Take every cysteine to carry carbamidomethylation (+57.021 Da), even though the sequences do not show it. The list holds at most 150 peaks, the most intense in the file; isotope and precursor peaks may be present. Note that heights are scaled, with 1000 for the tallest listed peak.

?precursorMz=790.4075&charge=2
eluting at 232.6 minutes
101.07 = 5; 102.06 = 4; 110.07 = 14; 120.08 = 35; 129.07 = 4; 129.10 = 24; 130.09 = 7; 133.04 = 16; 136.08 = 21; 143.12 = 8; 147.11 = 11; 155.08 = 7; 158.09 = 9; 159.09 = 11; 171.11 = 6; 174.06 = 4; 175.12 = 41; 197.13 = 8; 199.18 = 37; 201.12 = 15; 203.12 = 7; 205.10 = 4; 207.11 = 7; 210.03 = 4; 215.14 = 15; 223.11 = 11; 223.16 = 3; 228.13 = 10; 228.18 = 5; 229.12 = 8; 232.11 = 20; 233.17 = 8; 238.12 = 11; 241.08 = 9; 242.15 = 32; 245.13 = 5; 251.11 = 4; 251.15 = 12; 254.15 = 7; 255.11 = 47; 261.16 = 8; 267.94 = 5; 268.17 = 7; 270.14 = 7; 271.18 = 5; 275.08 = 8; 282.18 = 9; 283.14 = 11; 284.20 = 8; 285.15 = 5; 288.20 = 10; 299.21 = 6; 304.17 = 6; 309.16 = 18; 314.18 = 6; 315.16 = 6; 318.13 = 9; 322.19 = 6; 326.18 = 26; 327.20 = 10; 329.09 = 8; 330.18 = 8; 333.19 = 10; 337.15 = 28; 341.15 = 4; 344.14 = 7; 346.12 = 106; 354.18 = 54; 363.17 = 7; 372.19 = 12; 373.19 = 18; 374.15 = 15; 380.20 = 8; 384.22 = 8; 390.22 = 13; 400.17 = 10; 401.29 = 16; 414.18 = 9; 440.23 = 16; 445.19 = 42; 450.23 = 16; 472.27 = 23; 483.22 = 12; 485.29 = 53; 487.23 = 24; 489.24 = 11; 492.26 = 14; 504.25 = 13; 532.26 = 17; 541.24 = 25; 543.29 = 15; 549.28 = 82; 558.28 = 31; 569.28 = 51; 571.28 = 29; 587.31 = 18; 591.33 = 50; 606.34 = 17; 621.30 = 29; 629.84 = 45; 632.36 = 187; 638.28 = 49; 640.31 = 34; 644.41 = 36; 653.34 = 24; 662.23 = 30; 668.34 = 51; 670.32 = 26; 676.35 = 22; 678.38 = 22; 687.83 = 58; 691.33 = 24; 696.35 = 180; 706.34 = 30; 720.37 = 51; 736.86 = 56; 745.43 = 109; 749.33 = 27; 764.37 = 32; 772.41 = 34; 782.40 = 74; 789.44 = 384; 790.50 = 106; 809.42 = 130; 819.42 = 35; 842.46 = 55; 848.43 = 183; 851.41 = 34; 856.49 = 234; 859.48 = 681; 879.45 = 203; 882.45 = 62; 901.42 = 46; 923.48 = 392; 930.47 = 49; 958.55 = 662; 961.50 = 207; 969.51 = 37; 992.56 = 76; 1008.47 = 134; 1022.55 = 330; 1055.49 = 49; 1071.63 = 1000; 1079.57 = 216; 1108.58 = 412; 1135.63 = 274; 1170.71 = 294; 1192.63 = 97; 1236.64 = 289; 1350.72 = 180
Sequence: ANCVLVNIFGGIM(+15.99)R
Confidence: near certain
Mods: oxidation on M13; Chemical formula: C68H114N20O19S2; Backbone bonds with an ion: 8 of 13; Residues the ladder does not order: A1-C3, N7-I8, G11-M13
What each peak is:
m/z 1071.63: y10-64
m/z 859.48: y8-64
m/z 958.55: y9-64
m/z 923.48: y8
m/z 1022.55: y9
m/z 1170.71: y11-64
m/z 1135.63: y10
m/z 632.36: y6-64
m/z 696.35: y6
m/z 745.43: y7-64
m/z 346.12: b3
m/z 549.28: y5
m/z 485.29: y5-64
m/z 445.19: b4
m/z 175.12: y1
m/z 120.08: immonium F
m/z 640.31: b6-17
m/z 558.28: b5
m/z 541.24: b5-17
m/z 532.26: y5-17
m/z 133.04: immonium C(cam)
m/z 492.26: y4
m/z 158.09: a2
m/z 318.13: a3
m/z 329.09: b3-17

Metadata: Organisms in this study: Homo sapiens and Toxoplasma gondii RH. Sample conditions: strain: RH AP2XII-1 mAID / AP2XI-2 mAID; material: infected human foreskin fibroblast cells; genotype: AP2XII-1 and AP2XI-2 conditional double knockdown (auxin-inducible degron); treatment: indole-3-acetic acid (AP2 depletion); time: 48 h; medium: DMEM with 10% fetal bovine serum. Digestion enzyme: trypsin. Instrument used: Q Exactive HF.